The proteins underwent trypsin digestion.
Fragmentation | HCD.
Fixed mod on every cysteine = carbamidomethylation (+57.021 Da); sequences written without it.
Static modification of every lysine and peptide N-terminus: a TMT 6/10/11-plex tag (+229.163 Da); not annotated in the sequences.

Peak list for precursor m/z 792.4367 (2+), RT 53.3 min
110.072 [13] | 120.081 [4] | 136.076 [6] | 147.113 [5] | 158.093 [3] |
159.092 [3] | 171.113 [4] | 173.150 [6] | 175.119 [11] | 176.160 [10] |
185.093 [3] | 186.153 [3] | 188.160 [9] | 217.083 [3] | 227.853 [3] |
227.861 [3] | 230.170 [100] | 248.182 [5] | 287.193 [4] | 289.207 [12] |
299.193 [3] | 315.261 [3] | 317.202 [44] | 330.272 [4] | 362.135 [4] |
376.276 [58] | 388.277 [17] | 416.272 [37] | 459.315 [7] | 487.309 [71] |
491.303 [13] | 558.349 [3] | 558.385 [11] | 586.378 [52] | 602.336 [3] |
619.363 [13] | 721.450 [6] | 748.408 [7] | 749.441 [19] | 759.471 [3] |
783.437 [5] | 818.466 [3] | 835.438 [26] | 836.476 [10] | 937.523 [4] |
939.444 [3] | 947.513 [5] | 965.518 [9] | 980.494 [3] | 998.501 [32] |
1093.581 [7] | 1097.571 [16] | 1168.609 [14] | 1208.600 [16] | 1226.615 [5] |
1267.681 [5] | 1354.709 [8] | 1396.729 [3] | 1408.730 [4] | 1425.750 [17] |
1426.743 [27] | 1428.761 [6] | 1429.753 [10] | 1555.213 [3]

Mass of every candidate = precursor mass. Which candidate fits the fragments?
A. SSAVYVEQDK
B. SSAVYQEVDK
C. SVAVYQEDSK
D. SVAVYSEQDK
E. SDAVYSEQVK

D, peptide SVAVYSEQDK.

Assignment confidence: 99%
Peak labels: y1 376.28, y2 491.30, y3 619.36, y4 748.41, y5 835.44, y6 998.50, y7 1097.57, y8 1168.61, y9 1267.68, b1 317.20, b2 416.27, b3 487.31, b4 586.38, b5 749.44, b6 836.48, b7 965.52, b8 1093.58, b9 1208.60, y3-NH3 602.34, y6-H2O 980.49, b6-H2O 818.47, b7-H2O 947.51, a1 289.21, a2 388.28, a3 459.32, a4 558.39, a5 721.45, a7 937.52, precursor-H2O++ 783.44, int VA 171.11, int SE 217.08, immonium Y 136.08, intact tag 230.17